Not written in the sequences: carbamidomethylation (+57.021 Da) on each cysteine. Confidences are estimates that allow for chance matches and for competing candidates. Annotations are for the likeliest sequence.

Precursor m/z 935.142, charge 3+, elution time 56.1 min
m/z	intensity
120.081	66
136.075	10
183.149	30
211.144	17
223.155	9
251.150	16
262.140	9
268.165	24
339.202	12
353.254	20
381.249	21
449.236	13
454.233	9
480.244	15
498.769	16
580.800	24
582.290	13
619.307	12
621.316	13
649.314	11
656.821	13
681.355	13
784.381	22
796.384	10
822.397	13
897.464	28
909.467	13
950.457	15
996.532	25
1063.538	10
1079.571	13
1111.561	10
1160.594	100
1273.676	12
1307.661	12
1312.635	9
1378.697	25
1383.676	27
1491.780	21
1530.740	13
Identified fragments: 1160.594 is y10; 120.081 is imm(F); 183.149 is int LP-28; 897.464 is b7; 1383.676 is b13; 996.532 is b8; 580.800 is y10^2; 784.381 is b6; 1491.780 is y13; 211.144 is int LP; 251.150 is b2; 498.769 is b8^2; 950.457 is y8; 480.244 is y4; 621.316 is b5; 681.355 is int PLQDQV; 449.236 is b7^2; 656.821 is b12^2; 822.397 is y7; 1530.740 is b14; 582.290 is int PLQDQ; 1273.676 is y11; 619.307 is b11-18^2; 339.202 is int PLQ; 136.075 is imm(Y); 1111.561 is b9; 1063.538 is y9; 454.233 is int PLQD; 1312.635 is b12; 262.140 is y2; 223.155 is a2
Assignment: HLPCIYLVDSGGAFLPLQDQVFADK
Probability correct: 99%
Elemental formula: C129H195N31O37S; Share of listed intensity explained: 81%; Peptide ends: one end was not made by the enzyme; Residues whose order the peaks leave open: H1-L2, P3-I5, S10-G12, D19-V21, F22-A23, D24-K25

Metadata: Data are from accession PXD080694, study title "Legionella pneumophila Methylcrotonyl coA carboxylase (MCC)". The study covers Legionella pneumophila subsp. pneumophila and Legionella pneumophila subsp. pneumophila str. Philadelphia 1. StrepXT affinity purification, SDS-PAGE, gel band excision, digestion, LC-MS/MS on Orbitrap Exploris 240. The sample: strain: Philadelphia 1 (ATCC 33152); extract: StrepXT affinity purification, SDS-PAGE gel band. Peptides were produced with trypsin as the protease. Data were collected on Orbitrap Exploris 240.